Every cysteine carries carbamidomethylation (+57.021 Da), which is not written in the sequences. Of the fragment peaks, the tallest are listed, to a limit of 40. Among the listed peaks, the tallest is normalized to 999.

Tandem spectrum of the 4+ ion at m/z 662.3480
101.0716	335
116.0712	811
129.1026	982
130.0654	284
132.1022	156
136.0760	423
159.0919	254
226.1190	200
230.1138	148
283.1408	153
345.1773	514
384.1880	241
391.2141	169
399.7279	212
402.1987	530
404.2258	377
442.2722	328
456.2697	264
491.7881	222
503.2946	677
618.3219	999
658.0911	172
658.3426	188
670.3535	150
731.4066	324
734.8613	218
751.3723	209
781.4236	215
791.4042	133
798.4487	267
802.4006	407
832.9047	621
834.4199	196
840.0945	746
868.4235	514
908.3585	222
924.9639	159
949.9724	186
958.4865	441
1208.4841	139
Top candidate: KLAREAELAYQREQNDLDVTRQ, probability 0.90
Mods: none | Molecular formula: C111H184N36O39 | Precursor error: +4.1 ppm | Protein: Major vault protein (A0A1I8JD39) | Residues: 756-777 | Protein's organism: Macrostomum lignano | Stretches of unproven order: A3-E7, Q11-D16, T20-Q22
Fragment matches: y5 at 618.3219, y21+++ at 840.0945, y4 at 503.2946, y13++ at 832.9047, y14++ at 868.4235, b16++ at 958.4865, imm. Y at 136.0760, y20+++ at 802.4006, y3 at 404.2258, imm. Q at 101.0716, y6 at 731.4066, b7 at 798.4487, b8++ at 456.2697, b9++ at 491.7881, b7-NH3 at 781.4236, b7++ at 399.7279, y12++ at 751.3723, precursor-NH3++++ isotope at 658.3426, b16-NH3++ at 949.9724, precursor-NH3++++ at 658.0911, b7-NH3++ at 391.2141, y15++ at 924.9639

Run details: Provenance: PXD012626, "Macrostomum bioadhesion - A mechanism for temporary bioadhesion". Source species: Macrostomum lignano. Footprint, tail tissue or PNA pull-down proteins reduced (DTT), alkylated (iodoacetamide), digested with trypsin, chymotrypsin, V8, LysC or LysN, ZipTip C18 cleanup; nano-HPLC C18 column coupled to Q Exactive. Conditions of this sample: strain: DV1; material: tail tissue; extract: deglycosylated. Digestion enzyme: Lys-N. For these measurements the instrument was Q Exactive and fragmentation was done by HCD.